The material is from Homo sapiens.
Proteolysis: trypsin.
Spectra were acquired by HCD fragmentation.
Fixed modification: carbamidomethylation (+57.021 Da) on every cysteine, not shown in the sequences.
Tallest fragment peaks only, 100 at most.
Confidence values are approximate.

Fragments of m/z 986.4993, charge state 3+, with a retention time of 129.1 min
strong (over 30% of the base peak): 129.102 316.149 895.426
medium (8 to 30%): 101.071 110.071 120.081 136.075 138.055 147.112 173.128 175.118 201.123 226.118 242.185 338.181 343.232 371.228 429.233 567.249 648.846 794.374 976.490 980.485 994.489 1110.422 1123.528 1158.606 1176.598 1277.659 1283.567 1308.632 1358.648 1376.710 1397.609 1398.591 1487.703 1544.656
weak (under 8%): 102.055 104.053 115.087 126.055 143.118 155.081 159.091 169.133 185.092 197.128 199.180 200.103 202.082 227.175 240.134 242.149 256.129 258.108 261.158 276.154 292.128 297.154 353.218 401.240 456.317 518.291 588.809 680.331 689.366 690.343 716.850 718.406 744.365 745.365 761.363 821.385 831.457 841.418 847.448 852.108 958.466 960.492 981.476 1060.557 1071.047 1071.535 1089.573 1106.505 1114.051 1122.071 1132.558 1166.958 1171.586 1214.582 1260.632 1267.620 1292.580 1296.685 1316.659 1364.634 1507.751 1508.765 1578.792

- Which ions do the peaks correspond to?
  m/z 147.112: y1
m/z 276.154: y2
m/z 518.291: y4
m/z 718.406: y6
m/z 847.448: y7
m/z 976.490: y8
m/z 1089.573: y9
m/z 1176.598: y10
m/z 588.809: y10++
m/z 1277.659: y11
m/z 1376.710: y12
m/z 1507.751: y13
m/z 1578.792: y14
m/z 1358.648: y24++
m/z 242.185: b2
m/z 343.232: b3
m/z 831.457: b8
m/z 960.492: b9
m/z 690.343: b12++
m/z 129.102: y1-H2O
m/z 1158.606: y10-H2O
m/z 1260.632: y11-NH3
m/z 1071.535: b10-NH3
m/z 716.850: b13-H2O++
m/z 980.485: prec-H2O+++
m/z 401.240: int(VTSL)
m/z 101.071: immonium Q
m/z 102.055: immonium E
m/z 104.053: immonium M
m/z 136.075: immonium Y
m/z 1508.765: y13 13C

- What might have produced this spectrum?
  LKTSTSNVEQYQAMVTSLEESLNKEK - 0.99

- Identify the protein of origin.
  Nucleoprotein TPR (TPR, P12270), residues 955 to 980.

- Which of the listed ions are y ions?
  y1, y2, y4, y6, y7, y8, y9, y10, y11, y12, y13, y14 and y24.

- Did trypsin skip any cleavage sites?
  Cleavage did not occur after K2 and K24; the total is 2.

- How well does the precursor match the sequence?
  m/z calculated: 986.4973. Resulting error: +2.1 ppm.